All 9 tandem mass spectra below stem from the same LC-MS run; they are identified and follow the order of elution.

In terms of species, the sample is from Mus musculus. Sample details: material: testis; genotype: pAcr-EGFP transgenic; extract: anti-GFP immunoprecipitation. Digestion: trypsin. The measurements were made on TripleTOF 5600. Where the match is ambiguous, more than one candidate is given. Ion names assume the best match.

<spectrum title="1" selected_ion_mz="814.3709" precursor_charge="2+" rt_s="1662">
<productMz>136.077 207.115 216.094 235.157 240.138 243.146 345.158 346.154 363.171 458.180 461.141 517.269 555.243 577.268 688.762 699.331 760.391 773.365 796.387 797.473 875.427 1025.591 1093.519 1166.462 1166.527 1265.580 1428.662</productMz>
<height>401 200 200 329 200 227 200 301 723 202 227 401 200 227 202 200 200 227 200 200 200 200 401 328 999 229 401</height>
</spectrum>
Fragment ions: imm Y 136.077, b3-H2O 345.158, b3 363.171, y4 517.269, y9 1166.527, y10 1265.580, y11 1428.662
Proposed peptide: QAYVQYNEDNVER - highly likely

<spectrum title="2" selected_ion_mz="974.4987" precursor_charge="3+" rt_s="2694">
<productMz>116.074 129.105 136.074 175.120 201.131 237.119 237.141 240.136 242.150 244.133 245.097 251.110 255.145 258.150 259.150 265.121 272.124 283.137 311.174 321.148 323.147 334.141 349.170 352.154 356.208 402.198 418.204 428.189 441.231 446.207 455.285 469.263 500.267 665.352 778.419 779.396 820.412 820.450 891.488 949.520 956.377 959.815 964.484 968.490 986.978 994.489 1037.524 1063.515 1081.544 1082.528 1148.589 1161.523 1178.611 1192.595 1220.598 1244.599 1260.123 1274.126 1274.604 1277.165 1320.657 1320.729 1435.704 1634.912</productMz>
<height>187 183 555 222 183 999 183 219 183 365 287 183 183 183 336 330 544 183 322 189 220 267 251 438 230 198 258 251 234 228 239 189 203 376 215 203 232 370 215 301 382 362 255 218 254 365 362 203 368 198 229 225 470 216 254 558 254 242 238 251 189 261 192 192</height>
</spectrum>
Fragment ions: imm Y 136.074, y1 175.120, b2 265.121, int(SSP) 272.124, b3-H2O 334.141, b3 352.154, y8-NH3 2+ 402.198, int(PGGAY) 446.207, b9 949.520, b18 2+ 964.484, p-H2O 3+ 968.490, y19 2+ 986.978, y10 994.489, y11-H2O 1063.515, y11 1081.544, y22-NH3 2+ 1148.589, b24 2+ 1192.595, y24-NH3 2+ 1220.598, y12 1244.599, b25 2+ 1274.126, y25-NH3 2+ 1277.165, y26-NH3 2+ 1320.657
Proposed peptide: TYSLGSALRPSTSRSLYSSSPGGAYVTR - highly likely

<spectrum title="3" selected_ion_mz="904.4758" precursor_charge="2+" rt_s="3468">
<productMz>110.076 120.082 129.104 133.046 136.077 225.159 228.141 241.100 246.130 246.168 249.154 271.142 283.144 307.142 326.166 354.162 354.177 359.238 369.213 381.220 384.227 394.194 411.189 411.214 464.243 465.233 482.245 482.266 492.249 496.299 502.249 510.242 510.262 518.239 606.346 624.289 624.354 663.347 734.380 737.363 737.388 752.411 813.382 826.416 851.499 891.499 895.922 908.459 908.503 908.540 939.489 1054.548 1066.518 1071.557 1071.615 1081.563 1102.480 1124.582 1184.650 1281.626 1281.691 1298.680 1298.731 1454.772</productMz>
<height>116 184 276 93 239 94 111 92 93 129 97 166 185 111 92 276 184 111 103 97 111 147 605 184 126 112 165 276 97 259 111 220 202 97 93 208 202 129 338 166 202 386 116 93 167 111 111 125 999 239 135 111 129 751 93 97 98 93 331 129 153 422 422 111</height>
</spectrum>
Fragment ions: imm Y 136.077, a3 326.166, b3 354.162, y3 359.238, b4 411.189, b5-H2O 492.249, y4 496.299, b5 510.262, b6 624.289, y5 624.354, b7 737.388, y6 752.411, y7 851.499, y8 908.503, y9-NH3 1054.548, y9 1071.557, y10 1184.650, y11-NH3 1281.691, y11 1298.680, y13 1454.772
Proposed peptide: [Gln->pyro-Glu]-QELGVNLYGVQQHLAR - almost certain

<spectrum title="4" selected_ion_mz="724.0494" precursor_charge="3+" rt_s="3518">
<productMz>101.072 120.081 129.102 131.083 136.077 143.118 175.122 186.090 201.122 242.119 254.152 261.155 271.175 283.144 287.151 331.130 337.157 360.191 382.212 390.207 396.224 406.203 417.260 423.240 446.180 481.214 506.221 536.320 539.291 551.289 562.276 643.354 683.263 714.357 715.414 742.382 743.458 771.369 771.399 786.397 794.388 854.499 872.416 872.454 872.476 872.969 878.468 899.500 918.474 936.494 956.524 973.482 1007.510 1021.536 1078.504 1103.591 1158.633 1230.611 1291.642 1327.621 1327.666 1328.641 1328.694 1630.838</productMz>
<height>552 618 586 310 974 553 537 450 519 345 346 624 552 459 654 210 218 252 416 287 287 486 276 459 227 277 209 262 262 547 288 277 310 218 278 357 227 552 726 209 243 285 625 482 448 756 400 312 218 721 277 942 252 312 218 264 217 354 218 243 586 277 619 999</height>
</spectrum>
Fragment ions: a2 101.072, imm F 120.081, imm Y 136.077, y1 175.122, b3 186.090, y3-NH3 406.203, int(LFR) 417.260, y3 423.240, y4 551.289, y5 714.357, y13 2+ 742.382, y6 771.369, y7 872.416, y15 2+ 872.454, y16 2+ 936.494, y8 973.482, y18 2+ 1021.536, y11 1230.611, y12 1327.666, y14 1630.838
Proposed peptide: GAGLQLFRPSGITTGYQTFR - almost certain

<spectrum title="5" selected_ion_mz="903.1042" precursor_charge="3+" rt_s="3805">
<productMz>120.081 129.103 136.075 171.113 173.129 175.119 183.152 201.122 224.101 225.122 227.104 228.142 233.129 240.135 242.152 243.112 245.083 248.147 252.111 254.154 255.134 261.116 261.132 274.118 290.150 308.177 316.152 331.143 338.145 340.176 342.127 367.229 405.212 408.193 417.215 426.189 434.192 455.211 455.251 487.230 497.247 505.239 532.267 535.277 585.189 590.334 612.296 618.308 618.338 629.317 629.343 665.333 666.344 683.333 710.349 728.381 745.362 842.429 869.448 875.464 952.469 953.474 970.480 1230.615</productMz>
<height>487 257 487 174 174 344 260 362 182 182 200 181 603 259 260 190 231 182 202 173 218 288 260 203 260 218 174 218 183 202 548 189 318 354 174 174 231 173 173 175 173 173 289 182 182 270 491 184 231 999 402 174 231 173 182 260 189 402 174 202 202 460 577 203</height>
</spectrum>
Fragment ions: imm F 120.081, imm Y 136.075, y1 175.119, b2-H2O 240.135, y2 290.150, int(PED) 342.127, int(IPED) 455.211, int(PYFP) 505.239, y4 532.267, y5-NH3 612.296, y5 629.317, b5 665.333, y11 2+ 666.344, y6 728.381, b6-NH3 745.362, y7 842.429, b7 875.464, y8-H2O 952.469, y8-NH3 953.474, y8 970.480, y10 1230.615
Proposed peptide: EKPYFPIPEDC[Carbamidomethyl]TFIQNVPLEDR - highly likely

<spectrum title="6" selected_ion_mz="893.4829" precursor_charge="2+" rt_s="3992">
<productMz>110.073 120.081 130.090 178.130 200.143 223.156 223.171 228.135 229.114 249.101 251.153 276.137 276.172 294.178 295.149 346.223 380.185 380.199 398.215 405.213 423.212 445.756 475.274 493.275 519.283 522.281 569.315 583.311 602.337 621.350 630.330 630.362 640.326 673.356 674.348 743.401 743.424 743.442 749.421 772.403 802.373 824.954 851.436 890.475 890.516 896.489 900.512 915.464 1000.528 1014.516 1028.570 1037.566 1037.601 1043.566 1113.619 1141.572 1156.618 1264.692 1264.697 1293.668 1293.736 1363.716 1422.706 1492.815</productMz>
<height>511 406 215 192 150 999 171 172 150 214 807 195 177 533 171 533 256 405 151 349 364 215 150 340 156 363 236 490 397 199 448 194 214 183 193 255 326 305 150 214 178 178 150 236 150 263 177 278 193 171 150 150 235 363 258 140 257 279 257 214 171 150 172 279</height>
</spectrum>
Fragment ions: imm H 110.073, imm F 120.081, a2 223.156, int(QV) 228.135, b2 251.153, int(FQ) 276.137, y2-H2O 276.172, y2 294.178, b3-H2O 346.223, y3-H2O 405.213, b7 2+ 445.756, b4-H2O 475.274, b4 493.275, b8 2+ 519.283, y8 2+ 522.281, b9 2+ 583.311, y5 621.350, b5 630.330, b6 743.424, y6 749.421, y13 2+ 824.954, b7 890.475, y7 896.489, b8 1037.566, y8 1043.566, y9 1156.618, b10 1264.692, b12 1492.815
Proposed peptide: HILEHIFFQVVEFK - almost certain

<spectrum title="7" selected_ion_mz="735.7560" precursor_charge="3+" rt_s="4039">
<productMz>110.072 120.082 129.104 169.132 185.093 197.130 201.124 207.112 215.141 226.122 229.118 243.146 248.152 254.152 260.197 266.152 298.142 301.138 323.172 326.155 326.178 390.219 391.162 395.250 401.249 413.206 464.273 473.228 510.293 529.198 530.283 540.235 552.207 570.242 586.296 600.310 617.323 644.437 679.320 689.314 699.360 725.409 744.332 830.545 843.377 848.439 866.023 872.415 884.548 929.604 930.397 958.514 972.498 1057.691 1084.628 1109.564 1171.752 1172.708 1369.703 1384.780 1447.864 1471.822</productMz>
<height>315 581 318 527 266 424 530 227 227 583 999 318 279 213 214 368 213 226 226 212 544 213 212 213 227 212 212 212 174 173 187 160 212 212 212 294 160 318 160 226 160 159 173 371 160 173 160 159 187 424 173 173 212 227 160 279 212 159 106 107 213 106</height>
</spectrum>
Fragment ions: imm F 120.082, y1-H2O 129.104, a2 201.124, b2 229.118, y2 260.197, int(EFN) 391.162, int(SPVE) 413.206, y6 644.437, y8 830.545, y16 2+ 866.023, y9 929.604, y10 1057.691, y11 1171.752, y13 1447.864
Proposed peptide: IDVFSPVEFNKVSVLTGIIK - highly likely

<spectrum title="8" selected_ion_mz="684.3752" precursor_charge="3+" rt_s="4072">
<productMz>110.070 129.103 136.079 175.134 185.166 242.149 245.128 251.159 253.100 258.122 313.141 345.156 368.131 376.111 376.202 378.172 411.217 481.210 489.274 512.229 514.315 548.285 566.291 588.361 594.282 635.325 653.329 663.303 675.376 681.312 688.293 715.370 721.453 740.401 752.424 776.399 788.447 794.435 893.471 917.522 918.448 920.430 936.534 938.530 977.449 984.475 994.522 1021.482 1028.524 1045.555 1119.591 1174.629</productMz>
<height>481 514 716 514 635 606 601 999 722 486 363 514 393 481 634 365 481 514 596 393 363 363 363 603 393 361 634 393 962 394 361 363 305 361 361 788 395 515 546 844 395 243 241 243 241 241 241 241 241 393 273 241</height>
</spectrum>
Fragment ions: imm H 110.070, y2-NH3 245.128, b4 481.210, y4 489.274, a5 566.291, b5 594.282, b6-H2O 663.303, y6 675.376, b6 681.312, b7-H2O 776.399, y7 788.447, b8 893.471, y9-NH3 1028.524, y9 1045.555
Proposed peptide: LHDDLSLVIQELSVINSR - almost certain

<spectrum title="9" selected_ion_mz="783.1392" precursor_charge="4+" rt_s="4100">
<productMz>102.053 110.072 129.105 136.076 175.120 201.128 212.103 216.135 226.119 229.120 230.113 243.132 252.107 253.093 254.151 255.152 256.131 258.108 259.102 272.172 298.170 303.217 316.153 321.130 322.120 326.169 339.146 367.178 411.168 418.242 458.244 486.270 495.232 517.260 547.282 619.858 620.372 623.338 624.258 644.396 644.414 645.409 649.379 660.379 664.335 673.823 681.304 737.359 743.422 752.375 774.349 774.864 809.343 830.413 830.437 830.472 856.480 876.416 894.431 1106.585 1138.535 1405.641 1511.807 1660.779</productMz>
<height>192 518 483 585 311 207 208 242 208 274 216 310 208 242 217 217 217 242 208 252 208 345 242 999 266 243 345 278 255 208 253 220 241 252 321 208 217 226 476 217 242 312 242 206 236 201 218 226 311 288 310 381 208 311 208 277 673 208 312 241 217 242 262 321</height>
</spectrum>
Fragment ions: imm H 110.072, imm Y 136.076, int(SAA-H2O) 212.103, int(SAA) 230.113, y2 303.217, b3-H2O 321.130, b3-NH3 322.120, b3 339.146, y3 418.242, y4 547.282, y5 660.379, b7 681.304, b15 2+ 774.349, b8 809.343, y7-CH4SO 830.437, y7-H2O 876.416, y7 894.431, y9-CH4SO 1106.585, b13 1405.641, b16 1660.779
Proposed peptide: SNHAEAAQC[Carbamidomethyl]LVHSAALVAEYLSM[Oxidation]LEDRK - highly likely